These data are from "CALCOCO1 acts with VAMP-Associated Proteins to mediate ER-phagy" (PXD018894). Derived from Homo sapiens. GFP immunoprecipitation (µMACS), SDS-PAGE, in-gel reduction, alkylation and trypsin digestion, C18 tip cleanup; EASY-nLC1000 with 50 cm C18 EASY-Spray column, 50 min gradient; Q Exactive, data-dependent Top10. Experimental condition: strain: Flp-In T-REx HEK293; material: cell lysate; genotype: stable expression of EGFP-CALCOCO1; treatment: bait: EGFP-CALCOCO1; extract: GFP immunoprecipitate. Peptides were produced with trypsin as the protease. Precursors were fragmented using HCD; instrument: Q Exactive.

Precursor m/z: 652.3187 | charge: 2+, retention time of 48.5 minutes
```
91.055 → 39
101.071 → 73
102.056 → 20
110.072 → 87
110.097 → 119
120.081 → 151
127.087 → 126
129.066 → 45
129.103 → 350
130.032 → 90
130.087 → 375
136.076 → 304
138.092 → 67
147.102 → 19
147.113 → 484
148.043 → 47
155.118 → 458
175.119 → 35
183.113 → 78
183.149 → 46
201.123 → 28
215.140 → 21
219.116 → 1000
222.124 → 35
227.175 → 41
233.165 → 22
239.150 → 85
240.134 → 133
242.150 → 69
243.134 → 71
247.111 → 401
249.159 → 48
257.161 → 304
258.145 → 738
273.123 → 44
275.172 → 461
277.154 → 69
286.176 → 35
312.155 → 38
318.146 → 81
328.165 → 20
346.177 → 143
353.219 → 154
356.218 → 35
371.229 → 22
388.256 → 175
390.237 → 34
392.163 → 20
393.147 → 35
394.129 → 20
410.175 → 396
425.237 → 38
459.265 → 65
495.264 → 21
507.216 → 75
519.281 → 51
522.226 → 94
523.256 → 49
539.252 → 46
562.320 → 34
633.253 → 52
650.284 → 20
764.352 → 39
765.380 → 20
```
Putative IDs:
1. M(+15.99)VYLLEC(+47.98)LQK [high]
Molecular formula: C56H94N12O19S2; Mass error: +2.2 ppm; Explained intensity: 74%; Precursor neutral mass: 1302.623 Da; Order taken from the database: M1-V2, L5-E6
Marked peaks:
Imm-Q 101.07
Imm-E 102.06
y1-H2O 129.10
y1-NH3 130.09
Imm-Y 136.08
y1 147.11
b2-CH4SO 183.11
int(LE-CO) 215.14
a2 219.12
int(LL) 227.18
int(LQ) 242.15
int(LE) 243.13
b2 247.11
int(YL-CO) 249.16
y2-H2O 257.16
y2-NH3 258.15
y2 275.17
int(YL) 277.15
b3-CH4SO 346.18
int(LLE) 356.22
y3-NH3 371.23
y3 388.26
int(YLL) 390.24
b3-H2O 392.16
int(C(+47.98)LQ) 393.15
int(LEC(+47.98)) 394.13
b3 410.18
a4 495.26
int(LLEC(+47.98)) 507.22
int(YLLE) 519.28
y4-NH3 522.23
b4 523.26
y4 539.25
y5-H2O 650.28
y6-NH3 764.35
b6 765.38